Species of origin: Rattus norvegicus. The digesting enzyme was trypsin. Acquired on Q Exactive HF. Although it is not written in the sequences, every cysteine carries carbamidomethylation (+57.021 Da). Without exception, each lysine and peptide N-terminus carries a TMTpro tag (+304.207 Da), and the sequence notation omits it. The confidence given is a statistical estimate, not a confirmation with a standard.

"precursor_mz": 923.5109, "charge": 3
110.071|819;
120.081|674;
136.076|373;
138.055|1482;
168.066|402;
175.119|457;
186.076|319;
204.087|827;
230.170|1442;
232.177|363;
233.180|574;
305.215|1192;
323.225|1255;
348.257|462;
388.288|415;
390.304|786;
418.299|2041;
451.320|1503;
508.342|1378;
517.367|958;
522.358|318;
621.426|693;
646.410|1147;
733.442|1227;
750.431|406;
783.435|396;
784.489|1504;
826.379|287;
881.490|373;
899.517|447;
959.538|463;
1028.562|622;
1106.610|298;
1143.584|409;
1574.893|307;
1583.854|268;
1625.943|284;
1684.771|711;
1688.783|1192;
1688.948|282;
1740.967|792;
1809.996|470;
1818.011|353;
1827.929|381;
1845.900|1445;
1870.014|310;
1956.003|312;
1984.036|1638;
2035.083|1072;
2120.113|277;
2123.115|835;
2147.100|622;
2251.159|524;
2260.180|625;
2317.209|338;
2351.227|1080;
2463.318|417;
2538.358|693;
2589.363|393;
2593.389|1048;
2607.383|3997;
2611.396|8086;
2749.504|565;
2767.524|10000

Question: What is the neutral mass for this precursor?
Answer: The expression (m/z − 1.00728) × 3 evaluates to 2767.511 Da.

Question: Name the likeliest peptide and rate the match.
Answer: IVESPEFSKDEDYLGK (prob. 99%)

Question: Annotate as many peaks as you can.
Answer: y(1) = 451.320; y(2) = 508.342; y(3) = 621.426; y(4) = 784.489; y(5) = 899.517; y(6) = 1028.562; y(7) = 1143.584; y(10) = 1809.996; y(13) = 2123.115; y(15) = 2351.227; b(1) = 418.299; b(2) = 517.367; b(3) = 646.410; b(4) = 733.442; b(6) = 959.538; b(7) = 1106.610; b(9) = 1625.943; b(10) = 1740.967; b(11) = 1870.014; a(1) = 390.304; immonium F = 120.081; immonium Y = 136.076; tag ion = 305.215

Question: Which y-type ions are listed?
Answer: y1, y2, y3, y4, y5, y6, y7, y10, y13 and y15.